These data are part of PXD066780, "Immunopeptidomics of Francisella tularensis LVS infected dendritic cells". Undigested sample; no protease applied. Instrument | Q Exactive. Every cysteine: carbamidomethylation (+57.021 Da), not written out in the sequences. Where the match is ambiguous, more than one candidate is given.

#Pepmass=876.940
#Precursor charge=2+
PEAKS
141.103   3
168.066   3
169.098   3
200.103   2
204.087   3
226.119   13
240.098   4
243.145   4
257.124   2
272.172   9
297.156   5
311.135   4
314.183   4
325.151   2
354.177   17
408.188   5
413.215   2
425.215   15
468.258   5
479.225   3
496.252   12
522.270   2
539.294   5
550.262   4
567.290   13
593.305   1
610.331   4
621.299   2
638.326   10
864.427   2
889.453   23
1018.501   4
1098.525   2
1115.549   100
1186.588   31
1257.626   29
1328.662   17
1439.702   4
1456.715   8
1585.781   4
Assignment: APQQAAAPEPTSAFNPR
Estimated confidence: 99%
Runners-up: none
PTMs: none | Molecular formula: C76H117N23O25 | Calculated monoisotopic mass: 1751.8591 Da | Explained intensity: 91% | Bonds covered: 9 of 16 | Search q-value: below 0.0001 | Source protein: E3 ubiquitin-protein ligase RNF213 (Rnf213, E9Q555) | Location: 329-345 | Taxon: Mus musculus
Matched peaks:
1115.549: y(10)
1186.588: y(11)
1257.626: y(12)
889.453: y(8)
354.177: int. PQQ
1328.662: y(13)
425.215: b(4)
567.290: b(6)
226.119: int. PQ
496.252: b(5)
638.326: b(7)
272.172: y(2)
1456.715: y(14)
468.258: a(5)
539.294: a(6)
408.188: b(4)-NH3
297.156: b(3)
550.262: b(6)-NH3
610.331: a(7)
1439.702: y(14)-NH3
1018.501: y(9)
141.103: a(2)
479.225: b(5)-NH3
169.098: b(2)
200.103: int. QA
1098.525: y(10)-NH3
621.299: b(7)-NH3
257.124: int. QQ
864.427: b(9)